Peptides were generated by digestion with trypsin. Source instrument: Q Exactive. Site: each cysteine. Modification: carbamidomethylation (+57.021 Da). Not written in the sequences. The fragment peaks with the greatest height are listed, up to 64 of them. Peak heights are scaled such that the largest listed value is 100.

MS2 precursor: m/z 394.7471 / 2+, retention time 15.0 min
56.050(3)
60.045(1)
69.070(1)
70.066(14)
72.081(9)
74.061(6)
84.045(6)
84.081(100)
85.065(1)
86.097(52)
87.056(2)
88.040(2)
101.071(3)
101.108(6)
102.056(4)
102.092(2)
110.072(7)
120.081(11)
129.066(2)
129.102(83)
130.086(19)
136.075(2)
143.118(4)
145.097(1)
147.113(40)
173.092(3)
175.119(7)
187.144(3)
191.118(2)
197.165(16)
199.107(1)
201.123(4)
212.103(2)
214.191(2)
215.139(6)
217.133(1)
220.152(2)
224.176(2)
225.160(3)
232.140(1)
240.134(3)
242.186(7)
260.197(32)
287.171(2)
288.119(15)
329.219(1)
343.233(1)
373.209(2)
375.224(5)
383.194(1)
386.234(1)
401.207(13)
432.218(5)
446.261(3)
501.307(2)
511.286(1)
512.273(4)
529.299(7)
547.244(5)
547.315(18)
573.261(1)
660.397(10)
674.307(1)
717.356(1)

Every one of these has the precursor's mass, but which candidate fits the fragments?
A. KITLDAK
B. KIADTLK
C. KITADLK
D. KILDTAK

Option C. Tally of matched b and y ions: 6 for A, 6 for B, 9 for C and 4 for D.

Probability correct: 0.99
Annotation:
ion	m/z
immonium T	74.06
immonium K-NH3	84.08
immonium L/I	86.10
immonium D	88.04
a1	101.11
y1-H2O	129.10
y1-NH3	130.09
y1	147.11
a2	214.19
b2-H2O	224.18
b2-NH3	225.16
b2	242.19
y2	260.20
TAD internal	288.12
b3	343.23
y3	375.22
parent-NH3(2+)	386.23
y4	446.26
a5	501.31
b5-H2O	511.29
b5-NH3	512.27
b5	529.30
y5	547.32
y6	660.40